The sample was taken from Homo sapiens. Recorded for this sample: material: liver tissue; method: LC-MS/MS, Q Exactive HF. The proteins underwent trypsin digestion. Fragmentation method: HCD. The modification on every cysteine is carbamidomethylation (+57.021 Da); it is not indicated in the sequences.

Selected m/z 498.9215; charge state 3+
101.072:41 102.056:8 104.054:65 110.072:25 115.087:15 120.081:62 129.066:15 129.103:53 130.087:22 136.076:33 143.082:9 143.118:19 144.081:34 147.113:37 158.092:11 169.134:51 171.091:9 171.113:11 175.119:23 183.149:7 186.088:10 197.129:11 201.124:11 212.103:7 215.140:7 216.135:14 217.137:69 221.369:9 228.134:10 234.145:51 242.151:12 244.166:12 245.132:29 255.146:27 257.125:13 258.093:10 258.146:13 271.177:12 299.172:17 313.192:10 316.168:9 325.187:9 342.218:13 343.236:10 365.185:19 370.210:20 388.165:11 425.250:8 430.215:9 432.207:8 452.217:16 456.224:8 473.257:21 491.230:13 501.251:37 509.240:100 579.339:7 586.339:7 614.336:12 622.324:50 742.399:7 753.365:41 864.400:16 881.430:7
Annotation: 509.240 -> y5; 217.137 -> a2; 104.054 -> immonium M; 129.103 -> y1-H2O; 234.145 -> y2; 622.324 -> y6; 753.365 -> y7; 101.072 -> immonium Q; 501.251 -> b6; 147.113 -> y1; 245.132 -> b2; 130.087 -> y1-NH3; 473.257 -> a6; 143.118 -> int. GL-CO; 365.185 -> y3; 299.172 -> int. GLQ; 452.217 -> y4; 864.400 -> y8-NH3; 129.066 -> int. AG; 115.087 -> int. AA-CO; 216.135 -> y2-H2O; 491.230 -> y5-H2O; 258.146 -> int. IGS; 257.125 -> int. AAGG; 242.151 -> int. LQ; 614.336 -> b7; 171.113 -> int. GL; 186.088 -> int. AGG; 228.134 -> int. GGL; 316.168 -> b3; 430.215 -> int. GLQM; 143.082 -> int. AA; 432.207 -> y8-H2O++; 742.399 -> b8; 881.430 -> y8; 586.339 -> a7
First choice: IMAAGGLQMIGSMSK
Confidence in the match: 0.99
Calculated monoisotopic mass: 1493.7404 Da; Precursor error: +1.5 ppm; Intensity explained: 66%; Bond coverage: 11 of 14; Source protein: Alanine--glyoxylate aminotransferase (AGXT, P21549); Protein positions: 37-51; Organism: Homo sapiens; Observed mass: 1493.743 Da; Order not shown by the fragments: I1-M2, A4-G6